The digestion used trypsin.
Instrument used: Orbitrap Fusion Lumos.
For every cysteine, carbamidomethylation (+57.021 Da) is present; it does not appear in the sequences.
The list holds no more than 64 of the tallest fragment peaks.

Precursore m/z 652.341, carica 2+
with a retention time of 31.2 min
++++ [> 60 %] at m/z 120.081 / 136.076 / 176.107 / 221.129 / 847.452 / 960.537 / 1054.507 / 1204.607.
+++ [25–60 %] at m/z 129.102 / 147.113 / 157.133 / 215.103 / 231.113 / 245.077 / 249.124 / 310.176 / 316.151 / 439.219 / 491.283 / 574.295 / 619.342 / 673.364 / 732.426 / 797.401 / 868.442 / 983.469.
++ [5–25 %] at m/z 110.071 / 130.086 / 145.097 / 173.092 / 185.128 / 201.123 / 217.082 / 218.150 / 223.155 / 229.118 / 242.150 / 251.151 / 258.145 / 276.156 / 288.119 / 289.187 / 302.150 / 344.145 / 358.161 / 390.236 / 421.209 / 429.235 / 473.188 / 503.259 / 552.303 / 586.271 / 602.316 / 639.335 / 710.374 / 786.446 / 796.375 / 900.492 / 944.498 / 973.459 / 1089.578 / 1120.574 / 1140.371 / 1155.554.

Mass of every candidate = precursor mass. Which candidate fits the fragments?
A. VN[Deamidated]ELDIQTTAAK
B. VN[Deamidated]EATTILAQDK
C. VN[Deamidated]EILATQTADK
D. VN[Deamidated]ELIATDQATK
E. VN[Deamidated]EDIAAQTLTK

Answer: A (VN[Deamidated]ELDIQTTAAK).

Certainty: confident, 99%
Fragment assignments: y1 147.113, y2 218.150, y3 289.187, y4 390.236, y5 491.283, y6 619.342, y6^2 310.176, y7 732.426, y8 847.452, y9 960.537, y10 1089.578, y11 1204.607, b2 215.103, b3 344.145, y1-18 129.102, y1-17 130.086, y2-17 201.123, y6-17 602.316, b4-18 439.219, b7-17 796.375, a3 316.151, internal N[Deamidated]EL 358.161, internal N[Deamidated]ELD 473.188